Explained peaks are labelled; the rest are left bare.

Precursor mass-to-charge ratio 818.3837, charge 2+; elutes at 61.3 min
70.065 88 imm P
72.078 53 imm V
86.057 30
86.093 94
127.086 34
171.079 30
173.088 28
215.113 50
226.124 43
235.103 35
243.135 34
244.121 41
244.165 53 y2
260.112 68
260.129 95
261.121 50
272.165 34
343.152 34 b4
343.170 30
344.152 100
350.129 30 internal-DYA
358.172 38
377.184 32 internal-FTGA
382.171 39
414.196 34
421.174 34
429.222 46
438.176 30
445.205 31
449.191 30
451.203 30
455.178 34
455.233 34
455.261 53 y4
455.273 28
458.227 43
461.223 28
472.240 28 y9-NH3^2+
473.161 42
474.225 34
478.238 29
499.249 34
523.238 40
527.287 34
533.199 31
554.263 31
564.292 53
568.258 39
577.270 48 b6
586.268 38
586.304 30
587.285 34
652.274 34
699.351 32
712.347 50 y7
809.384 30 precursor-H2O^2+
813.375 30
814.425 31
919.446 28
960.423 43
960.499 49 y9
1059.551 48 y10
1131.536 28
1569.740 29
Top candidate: AGVDYAVFTGAEPNPK
Reliability: 0.90
PTMs: none | Monoisotopic mass: 1634.7940 Da | Mass error: -25.2 ppm | Matched intensity: 23% | Cleavages seen: 6 of 15 | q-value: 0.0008 | Measured neutral mass: 1634.753 Da | Order not shown by the fragments: A1-D4, Y5-A6, F8-T9, G10-E12, P13-N14, P15-K16

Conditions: Experimental condition: organism: Lactobacillus reuteri; strain: ATCC 23272; material: membrane vesicles; time: 60 h growth; medium: MRS broth, anaerobic. Enzymatic digestion was performed using trypsin. Data acquired on TripleTOF 5600.